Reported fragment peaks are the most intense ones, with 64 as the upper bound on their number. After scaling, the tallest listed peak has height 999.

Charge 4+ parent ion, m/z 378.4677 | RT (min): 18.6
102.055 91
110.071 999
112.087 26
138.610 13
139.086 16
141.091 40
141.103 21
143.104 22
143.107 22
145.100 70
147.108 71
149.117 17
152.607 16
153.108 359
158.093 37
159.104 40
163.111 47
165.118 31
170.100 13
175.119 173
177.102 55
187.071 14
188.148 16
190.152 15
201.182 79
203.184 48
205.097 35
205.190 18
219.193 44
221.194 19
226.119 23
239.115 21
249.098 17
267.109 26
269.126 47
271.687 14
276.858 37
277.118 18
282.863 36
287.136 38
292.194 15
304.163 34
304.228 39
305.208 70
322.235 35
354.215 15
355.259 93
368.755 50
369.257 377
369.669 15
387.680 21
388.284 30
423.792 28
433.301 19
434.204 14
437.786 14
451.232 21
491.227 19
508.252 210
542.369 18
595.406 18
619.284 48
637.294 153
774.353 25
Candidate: (+304.21)-K(+304.21)HEGFER, probability 99%
Modified residues: an iTRAQ 8-plex tag on the N-terminus and an iTRAQ 8-plex tag on K1 | Molecular formula: C53[13C]14H107N19[15N]2O18 | Intensity explained: 62% | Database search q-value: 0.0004 | Observed mass: 1509.842 Da | Order not shown by the fragments: none
Peak assignments: 102.055 [E immonium], 110.071 [H immonium], 112.087 [R-NH3 immonium], 158.093 [y1-NH3], 175.119 [y1], 177.102 [GF-CO internal], 187.071 [EG internal], 205.097 [GF internal], 226.119 [y3++], 239.115 [HE-CO internal], 249.098 [HE-H2O internal], 267.109 [HE internal], 277.118 [FE internal], 287.136 [y2-NH3], 292.194 [b2+++], 304.163 [y2], 354.215 [b4+++], 369.257 [b1++], 387.680 [y6++], 434.204 [y3-NH3], 437.786 [b2++], 451.232 [y3], 491.227 [y4-NH3], 508.252 [y4], 619.284 [y5-H2O], 637.294 [y5], 774.353 [y6]

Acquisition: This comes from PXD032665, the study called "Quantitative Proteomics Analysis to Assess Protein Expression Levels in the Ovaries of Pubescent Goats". Sample from Capra hircus. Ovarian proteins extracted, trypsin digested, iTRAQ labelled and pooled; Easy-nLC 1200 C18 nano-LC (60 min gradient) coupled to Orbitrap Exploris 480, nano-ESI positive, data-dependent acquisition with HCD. The enzyme used for digestion was trypsin.